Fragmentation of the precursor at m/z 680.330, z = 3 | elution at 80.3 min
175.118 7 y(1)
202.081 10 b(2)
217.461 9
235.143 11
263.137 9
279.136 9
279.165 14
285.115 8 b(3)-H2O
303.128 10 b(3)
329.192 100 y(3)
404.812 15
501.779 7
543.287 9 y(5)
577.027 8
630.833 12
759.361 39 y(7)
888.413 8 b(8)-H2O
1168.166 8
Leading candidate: SNTLFDDIFQVSEVDPGR
Confidence: fairly high, 90%
Other contenders: none found
Share of listed intensity explained: 65%
Protein: DNA-directed RNA polymerases I, II, and III subunit RPABC3 (RPB8, P20436)
Protein positions: 2-19
Neutral mass: 2037.968 Da
Order taken from the database: S1-N2, L4-V11, S12-E13, V14-D15, P16-G17

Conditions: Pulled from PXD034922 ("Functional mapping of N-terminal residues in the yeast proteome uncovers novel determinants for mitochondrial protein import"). Species: Saccharomyces cerevisiae. Sample conditions: strain: BY4741; material: cells; genotype: ARD1-protein A tagged; treatment: bait Ard1p (NatA); extract: IgG affinity purification of translating ribosomes (sel-TRAP). The protein sample was treated with trypsin for digestion. The instrument was Q Exactive, and the fragmentation method was HCD.